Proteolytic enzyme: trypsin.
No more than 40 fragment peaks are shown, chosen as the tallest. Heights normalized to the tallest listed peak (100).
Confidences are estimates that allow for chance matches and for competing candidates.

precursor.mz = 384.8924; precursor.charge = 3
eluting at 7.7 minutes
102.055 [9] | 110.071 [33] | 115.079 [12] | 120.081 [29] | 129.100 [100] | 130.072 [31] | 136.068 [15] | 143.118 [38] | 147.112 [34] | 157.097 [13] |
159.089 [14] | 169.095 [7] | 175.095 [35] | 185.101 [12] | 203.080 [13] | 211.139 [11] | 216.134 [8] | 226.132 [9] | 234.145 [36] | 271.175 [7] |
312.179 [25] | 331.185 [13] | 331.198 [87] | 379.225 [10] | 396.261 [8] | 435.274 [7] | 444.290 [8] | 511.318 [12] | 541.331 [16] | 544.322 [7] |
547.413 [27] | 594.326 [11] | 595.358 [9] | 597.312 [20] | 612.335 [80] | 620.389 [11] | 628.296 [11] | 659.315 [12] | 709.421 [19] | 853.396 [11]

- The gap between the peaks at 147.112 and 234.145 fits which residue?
  gap=87.033; residue=serine (S); residue mass=87.032

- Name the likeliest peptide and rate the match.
  #1 DSLKPAPLPSK, probability 0.99

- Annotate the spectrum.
  147.112 -> y_1; 157.097 -> y_3-H2O^2; 216.134 -> y_2-H2O; 234.145 -> y_2; 271.175 -> y_5^2; 331.198 -> y_3; 444.290 -> y_4; 541.331 -> y_5; 594.326 -> b_6-H2O; 612.335 -> b_6; 709.421 -> y_7

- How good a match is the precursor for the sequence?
  Referenced to the computed m/z of 384.8923, the error is +0.3 ppm.

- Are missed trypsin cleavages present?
  None were missed.